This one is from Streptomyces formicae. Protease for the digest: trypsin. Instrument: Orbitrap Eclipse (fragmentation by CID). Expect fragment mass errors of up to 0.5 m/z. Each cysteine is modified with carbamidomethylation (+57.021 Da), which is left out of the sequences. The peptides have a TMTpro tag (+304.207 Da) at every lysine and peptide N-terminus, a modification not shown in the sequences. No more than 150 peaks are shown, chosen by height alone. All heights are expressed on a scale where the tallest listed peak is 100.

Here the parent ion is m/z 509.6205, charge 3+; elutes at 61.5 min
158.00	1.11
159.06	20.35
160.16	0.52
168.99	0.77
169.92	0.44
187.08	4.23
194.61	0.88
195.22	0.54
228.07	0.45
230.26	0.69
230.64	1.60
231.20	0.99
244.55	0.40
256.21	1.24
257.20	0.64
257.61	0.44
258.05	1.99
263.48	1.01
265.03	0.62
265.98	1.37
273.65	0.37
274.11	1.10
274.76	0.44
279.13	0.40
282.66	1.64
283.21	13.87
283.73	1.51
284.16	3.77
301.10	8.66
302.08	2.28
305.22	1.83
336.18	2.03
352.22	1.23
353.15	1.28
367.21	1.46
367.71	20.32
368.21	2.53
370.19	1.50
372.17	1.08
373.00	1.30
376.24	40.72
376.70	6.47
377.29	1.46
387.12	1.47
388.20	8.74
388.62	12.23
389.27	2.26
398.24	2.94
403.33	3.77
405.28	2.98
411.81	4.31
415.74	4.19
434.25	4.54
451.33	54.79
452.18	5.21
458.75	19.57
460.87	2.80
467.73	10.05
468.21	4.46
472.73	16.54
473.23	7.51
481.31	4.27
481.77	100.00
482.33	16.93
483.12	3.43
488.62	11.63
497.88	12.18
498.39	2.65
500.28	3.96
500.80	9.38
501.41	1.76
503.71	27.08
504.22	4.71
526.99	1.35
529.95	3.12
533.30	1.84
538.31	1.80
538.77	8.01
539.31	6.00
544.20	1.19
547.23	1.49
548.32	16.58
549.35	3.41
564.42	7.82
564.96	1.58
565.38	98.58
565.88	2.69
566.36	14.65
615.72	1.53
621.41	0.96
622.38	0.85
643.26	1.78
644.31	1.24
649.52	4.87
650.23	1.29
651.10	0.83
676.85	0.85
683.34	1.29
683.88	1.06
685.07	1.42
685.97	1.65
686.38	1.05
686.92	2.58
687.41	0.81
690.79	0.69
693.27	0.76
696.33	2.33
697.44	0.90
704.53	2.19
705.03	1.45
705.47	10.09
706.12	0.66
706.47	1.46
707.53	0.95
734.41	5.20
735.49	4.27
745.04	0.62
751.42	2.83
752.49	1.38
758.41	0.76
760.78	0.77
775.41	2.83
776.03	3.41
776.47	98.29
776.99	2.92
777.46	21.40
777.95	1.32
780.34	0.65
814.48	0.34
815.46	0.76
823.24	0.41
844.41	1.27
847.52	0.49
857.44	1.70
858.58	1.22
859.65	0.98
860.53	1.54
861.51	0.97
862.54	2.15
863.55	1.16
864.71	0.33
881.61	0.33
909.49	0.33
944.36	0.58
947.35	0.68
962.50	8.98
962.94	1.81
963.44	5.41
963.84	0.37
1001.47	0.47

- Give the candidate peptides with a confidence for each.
  EVGDAWNK - very strong

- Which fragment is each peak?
  * 481.77 = b6(2+)
* 565.38 = y2
* 776.47 = b5
* 451.33 = y1
* 376.24 = y3(2+)
* 503.71 = p-H2O(3+)
* 159.06 = imm(W)
* 548.32 = y2-NH3
* 472.73 = b6-H2O(2+)
* 283.21 = y2(2+)
* 388.62 = b5(2+)
* 497.88 = y6(2+)
* 705.47 = b4
* 962.50 = b6
* 452.18 = y1 13C
* 734.41 = y3-NH3
* 434.25 = b1
* 411.81 = y4(2+)
* 549.35 = y2-NH3 13C
* 751.42 = y3
* 752.49 = y3 13C

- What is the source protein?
  Sugar ABC transporter, sugar-binding protein (KY5_1999c, A0A291Q6B2), residues 263 to 270.

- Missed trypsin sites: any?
  No.

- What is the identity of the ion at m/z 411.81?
  m/z 411.81: y4(2+), the last 4 residues (AWNK), charge 2+.

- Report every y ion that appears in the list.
  y1, y2, y3, y4 and y6.